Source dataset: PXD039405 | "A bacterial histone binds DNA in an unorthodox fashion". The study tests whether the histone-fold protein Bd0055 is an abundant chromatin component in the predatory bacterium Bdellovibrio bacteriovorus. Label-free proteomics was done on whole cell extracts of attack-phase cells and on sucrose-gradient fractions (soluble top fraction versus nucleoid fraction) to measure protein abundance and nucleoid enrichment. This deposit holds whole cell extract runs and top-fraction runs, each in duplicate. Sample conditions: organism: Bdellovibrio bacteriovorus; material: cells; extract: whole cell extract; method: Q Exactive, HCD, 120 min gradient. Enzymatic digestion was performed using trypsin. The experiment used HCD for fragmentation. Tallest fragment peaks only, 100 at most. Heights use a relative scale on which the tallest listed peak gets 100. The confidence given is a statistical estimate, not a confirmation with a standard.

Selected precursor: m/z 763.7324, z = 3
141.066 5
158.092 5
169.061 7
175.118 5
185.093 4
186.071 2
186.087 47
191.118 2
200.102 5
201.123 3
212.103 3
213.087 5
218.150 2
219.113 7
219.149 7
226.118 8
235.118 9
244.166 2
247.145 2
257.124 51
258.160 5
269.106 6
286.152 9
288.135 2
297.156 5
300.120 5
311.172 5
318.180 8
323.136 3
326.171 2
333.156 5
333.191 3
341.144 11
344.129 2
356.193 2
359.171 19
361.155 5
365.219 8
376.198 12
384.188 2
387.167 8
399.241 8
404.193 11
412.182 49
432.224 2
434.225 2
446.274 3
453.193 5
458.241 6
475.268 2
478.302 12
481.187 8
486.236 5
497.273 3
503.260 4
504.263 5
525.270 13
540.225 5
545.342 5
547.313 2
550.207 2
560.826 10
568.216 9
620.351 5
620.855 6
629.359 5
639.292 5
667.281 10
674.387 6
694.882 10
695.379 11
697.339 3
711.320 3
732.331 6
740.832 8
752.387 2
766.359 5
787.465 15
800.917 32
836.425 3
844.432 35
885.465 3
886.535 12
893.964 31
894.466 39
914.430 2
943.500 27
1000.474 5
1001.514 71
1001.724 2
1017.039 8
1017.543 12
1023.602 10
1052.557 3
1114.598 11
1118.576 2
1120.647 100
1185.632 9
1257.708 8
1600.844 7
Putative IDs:
1. ANAFVVSPDMHPHVIEVIGTR, high
Chemical formula: C102H161N29O29S
Precursor mass error: +0.8 ppm
Explained intensity: 63%
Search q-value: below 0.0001
From protein: Glycine dehydrogenase (decarboxylating) (gcvP, Q6MPZ6)
Position in protein: 168-188
Precursor neutral mass: 2288.175 Da
Ion assignments: 158.092 a2+, 169.061 b2-NH3+, 175.118 y1+, 185.093 int. SP, 186.087 b2+, 191.118 int. AF-CO, 219.113 int. AF, 219.149 int. FV-CO, 235.118 int. HP, 247.145 int. FV, 257.124 b3+, 258.160 y2-H2O+, 269.106 int. MH, 300.120 int. SPD, 318.180 int. AFV, 333.156 int. NAF, 333.191 y3+, 344.129 int. PDM, 376.198 a4+, 387.167 b4-NH3+, 404.193 b4+, 432.224 int. NAFV, 446.274 y4+, 475.268 a5+, 481.187 int. PDMH, 486.236 b5-NH3+, 503.260 b5+, 545.342 y5+, 560.826 y10++, 620.351 y11-H2O++, 620.855 y11-NH3++, 629.359 y11++, 674.387 y6+, 694.882 y12++, 695.379 y12++ iso1, 752.387 y13++, 787.465 y7+, 800.917 y14++, 844.432 y15++, 885.465 y16-NH3++, 886.535 y8+, 893.964 y16++, 894.466 y16++ iso1, 943.500 y17++, 1017.039 y18++, 1017.543 y18++ iso1, 1023.602 y9+, 1052.557 y19++, 1120.647 y10+, 1257.708 y11+, 1600.844 y14+
Further peaks fit a co-eluting peptide: DPQAIPEVELETGK [z=2] - 213.087 b2+, 341.144 b3+, 412.182 b4+, 434.225 y4+, 525.270 b5+, 1001.514 y9+, 1114.598 y10+, 1185.632 y11+